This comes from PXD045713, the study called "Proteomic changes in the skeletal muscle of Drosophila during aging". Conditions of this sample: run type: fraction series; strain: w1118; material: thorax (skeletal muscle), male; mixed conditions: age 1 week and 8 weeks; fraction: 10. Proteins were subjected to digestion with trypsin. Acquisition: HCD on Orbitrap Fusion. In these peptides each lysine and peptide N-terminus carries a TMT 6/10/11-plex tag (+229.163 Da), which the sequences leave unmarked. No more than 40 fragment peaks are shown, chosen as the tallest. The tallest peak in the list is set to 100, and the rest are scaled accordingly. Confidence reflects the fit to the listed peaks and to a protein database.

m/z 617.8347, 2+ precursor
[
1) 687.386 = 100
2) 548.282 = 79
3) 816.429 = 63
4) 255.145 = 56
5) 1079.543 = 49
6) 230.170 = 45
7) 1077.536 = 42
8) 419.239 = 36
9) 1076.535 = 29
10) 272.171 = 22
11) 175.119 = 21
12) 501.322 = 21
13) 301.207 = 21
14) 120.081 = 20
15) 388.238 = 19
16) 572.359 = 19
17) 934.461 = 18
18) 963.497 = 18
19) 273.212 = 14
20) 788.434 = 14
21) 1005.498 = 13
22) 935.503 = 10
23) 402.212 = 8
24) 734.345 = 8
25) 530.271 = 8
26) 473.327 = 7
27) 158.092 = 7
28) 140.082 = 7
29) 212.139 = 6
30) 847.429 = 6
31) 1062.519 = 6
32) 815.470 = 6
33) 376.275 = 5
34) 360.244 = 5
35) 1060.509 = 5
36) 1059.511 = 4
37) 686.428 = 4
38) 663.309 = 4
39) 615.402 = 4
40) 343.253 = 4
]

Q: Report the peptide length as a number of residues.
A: 9 amino acid residues.

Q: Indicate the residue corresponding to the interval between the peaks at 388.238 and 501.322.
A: Spacing 113.084 -> leucine or isoleucine (L/I), residue mass 113.084.

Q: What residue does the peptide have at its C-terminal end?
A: Arginine [R].

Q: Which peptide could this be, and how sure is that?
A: ASLADEFPR
Probability: 99%

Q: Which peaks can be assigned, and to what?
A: F immonium = 120.081, y1-NH3+ = 158.092, y1+ = 175.119, cleaved tag = 230.170, y2-NH3+ = 255.145, y2+ = 272.171, a1+ = 273.212, b1+ = 301.207, a2+ = 360.244, b2+ = 388.238, y3-NH3+ = 402.212, y3+ = 419.239, a3+ = 473.327, b3+ = 501.322, y4-H2O+ = 530.271, y4+ = 548.282, b4+ = 572.359, y5+ = 663.309, b5+ = 687.386, y6+ = 734.345, a6+ = 788.434, b6+ = 816.429, y7+ = 847.429, y8+ = 934.461, a7+ = 935.503, b7+ = 963.497